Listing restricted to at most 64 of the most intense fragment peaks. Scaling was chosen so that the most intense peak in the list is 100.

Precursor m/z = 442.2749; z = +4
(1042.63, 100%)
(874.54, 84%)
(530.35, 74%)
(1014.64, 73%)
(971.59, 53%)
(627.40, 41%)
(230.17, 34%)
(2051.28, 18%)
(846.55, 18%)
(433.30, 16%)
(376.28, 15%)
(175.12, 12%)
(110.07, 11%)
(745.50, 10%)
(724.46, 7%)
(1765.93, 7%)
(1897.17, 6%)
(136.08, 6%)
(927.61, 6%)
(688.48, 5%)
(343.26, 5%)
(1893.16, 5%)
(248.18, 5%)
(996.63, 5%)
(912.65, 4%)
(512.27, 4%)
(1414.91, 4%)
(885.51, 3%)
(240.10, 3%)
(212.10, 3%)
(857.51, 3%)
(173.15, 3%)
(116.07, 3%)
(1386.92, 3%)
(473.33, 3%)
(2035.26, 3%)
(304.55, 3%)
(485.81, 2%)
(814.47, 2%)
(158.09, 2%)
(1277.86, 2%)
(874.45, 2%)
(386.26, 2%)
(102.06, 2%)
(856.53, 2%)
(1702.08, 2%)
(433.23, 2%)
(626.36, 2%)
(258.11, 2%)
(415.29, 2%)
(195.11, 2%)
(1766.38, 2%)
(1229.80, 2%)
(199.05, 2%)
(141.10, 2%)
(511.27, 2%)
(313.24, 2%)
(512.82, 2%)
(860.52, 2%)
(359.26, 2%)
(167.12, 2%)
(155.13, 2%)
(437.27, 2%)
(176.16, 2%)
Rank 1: (tmt)-TK(tmt)GEPAPPPGK(tmt)
How sure: very high, 99%
Formula: C72[13C]12H139N16[15N]3O21; Error: -0.1 ppm; Matched intensity: 77%; Cleavages seen: 9 of 10; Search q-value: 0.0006; Protein match: Zinc finger CCCH domain-containing protein 18 (ZC3H18, Q86VM9); Location: 621-631; Species: Homo sapiens; Precursor neutral mass: 1765.070 Da
Fragment assignments: 376.28 (y1 +K(tmt)) | 433.30 (y2 +G) | 530.35 (y3 +P) | 627.40 (y4 +P) | 724.46 (y5 +P) | 688.48 (b2 +(tmt)-TK(tmt)) | 745.50 (b3 +G) | 874.54 (b4 +E) | 971.59 (b5 +P) | 1042.63 (b6 +A) | 415.29 (y2-H2O) | 856.53 (b4-H2O) | 857.51 (b4-NH3) | 512.82 (b6-H2O²⁺) | 846.55 (a4) | 1014.64 (a6) | 167.12 (internal-PP-CO) | 195.11 (internal-PP) | 102.06 (Imm-E) | 230.17 (cleaved tag)

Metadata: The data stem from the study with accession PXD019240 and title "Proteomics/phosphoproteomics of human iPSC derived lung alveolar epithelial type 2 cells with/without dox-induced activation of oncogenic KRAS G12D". organism=Homo sapiens. The sample: strain: iPSC line with NKX2-1 GFP and SFTPC tdTomato reporters; material: iPSC-derived alveolar epithelial type 2 cells; genotype: doxycycline-inducible KRAS G12D in AAVS1; extract: whole proteome; tmt mix: doxycycline vs vehicle. Proteins were subjected to digestion with trypsin. Instrument = Q Exactive HF-X. These are deconvoluted peaks, so an ion of higher charge, the precursor included, can appear at its 1+ m/z.